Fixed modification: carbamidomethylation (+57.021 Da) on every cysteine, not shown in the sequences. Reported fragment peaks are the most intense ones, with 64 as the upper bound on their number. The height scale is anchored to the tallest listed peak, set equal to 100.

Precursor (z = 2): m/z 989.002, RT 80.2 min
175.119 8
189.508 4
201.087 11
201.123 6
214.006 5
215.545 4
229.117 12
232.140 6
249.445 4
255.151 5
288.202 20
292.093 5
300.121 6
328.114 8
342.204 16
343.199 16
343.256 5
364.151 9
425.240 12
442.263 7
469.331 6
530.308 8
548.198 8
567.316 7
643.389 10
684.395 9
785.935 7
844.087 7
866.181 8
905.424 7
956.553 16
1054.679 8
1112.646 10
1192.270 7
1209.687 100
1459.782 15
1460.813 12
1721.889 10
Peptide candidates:
#1 AEDTTSYPGVAELLAQVGR, probability 0.99
Explained intensity: 45% | Backbone bonds with an ion: 9 of 18 | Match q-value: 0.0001 | Organism: Madurella mycetomatis
Annotation:
y1	175.119
b2	201.087
y2	232.140
y5	530.308
internal PGVAEL	567.316
y6	643.389
y9	956.553
y11	1112.646
y12	1209.687
y14	1459.782

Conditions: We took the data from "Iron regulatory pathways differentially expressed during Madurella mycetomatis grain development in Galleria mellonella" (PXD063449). The sample comes from Madurella mycetomatis. Sample details: strain: MM55; material: mycelia; treatment: iron limitation; time: 7 days; medium: iron-deplete yeast nitrogen base with glucose and glutamine, pH 6.5; extract: SDS lysate, FASP tryptic digest. The digesting enzyme was trypsin. Note that the data were acquired on Q Exactive with HCD fragmentation.